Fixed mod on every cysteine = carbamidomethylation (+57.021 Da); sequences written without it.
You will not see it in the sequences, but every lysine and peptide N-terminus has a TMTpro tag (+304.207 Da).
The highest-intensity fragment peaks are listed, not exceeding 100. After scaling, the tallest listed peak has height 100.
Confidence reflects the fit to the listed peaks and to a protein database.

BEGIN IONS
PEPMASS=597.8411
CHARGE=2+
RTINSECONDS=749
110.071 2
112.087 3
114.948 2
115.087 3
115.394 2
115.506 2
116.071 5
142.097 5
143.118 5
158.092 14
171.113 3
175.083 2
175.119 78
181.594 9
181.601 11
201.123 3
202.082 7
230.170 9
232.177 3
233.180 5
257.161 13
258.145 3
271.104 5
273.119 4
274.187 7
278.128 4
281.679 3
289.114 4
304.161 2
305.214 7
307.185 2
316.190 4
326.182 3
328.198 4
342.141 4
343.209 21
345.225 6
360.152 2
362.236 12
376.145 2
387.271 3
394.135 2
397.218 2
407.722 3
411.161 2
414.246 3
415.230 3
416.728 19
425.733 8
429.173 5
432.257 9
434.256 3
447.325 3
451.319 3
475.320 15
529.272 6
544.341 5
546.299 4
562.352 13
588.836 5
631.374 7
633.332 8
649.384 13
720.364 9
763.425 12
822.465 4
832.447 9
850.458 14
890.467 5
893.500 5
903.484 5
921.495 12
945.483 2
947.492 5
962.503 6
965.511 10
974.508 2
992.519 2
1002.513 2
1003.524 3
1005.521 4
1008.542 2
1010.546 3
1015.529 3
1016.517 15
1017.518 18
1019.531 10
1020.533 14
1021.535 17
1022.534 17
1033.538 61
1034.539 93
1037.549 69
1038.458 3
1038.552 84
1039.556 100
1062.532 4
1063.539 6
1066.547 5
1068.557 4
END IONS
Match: GLSSNSAVR
Confidence: very strong, 99%
Chemical formula: C43[13C]7H88N14[15N]2O17; Mass error: -1.0 ppm; Intensity explained: 31%; Backbone bonds with an ion: 8 of 8; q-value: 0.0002; Protein match: CDGSH iron-sulfur domain-containing protein 1 (Cisd1, Q91WS0); Position in protein: 2-10; Residues the ladder does not order: none
Ions assigned: imm. R-NH3 (112.09); y1-NH3 (158.09); y1 (175.12); y2-NH3 (257.16); int. SAV (258.15); int. SSN-H2O (271.10); int. NSA (273.12); y2 (274.19); int. SSN (289.11); whole tag (305.21); y3-NH3 (328.20); y3 (345.23); int. SNSA (360.15); b1 (362.24); int. SSNS (376.15); y4-H2O (414.25); y4-NH3 (415.23); y4 (432.26); a2 (447.33); b2 (475.32); y5-NH3 (529.27); b3-H2O (544.34); y5 (546.30); b3 (562.35); prec-H2O²⁺ (588.84); b4-H2O (631.37); y6 (633.33); b4 (649.38); y7 (720.36); b5 (763.43); a6 (822.47); b6-H2O (832.45); b6 (850.46); a7 (893.50); b7-H2O (903.48); b7 (921.50)

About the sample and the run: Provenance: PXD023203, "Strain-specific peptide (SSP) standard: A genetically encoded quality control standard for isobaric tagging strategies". Source organism: Mus musculus. Experimental condition: material: liver; mixed channels: liver from 8 mouse strains (129S1/SvImJ, A/J, C57BL/6J, CAST/EiJ, NOD/ShiLtJ, NZO/HlLtJ, PWK/PhJ, WSB/EiJ). The digestion used trypsin. Peptides were fragmented with HCD and the spectra were recorded on Orbitrap Eclipse.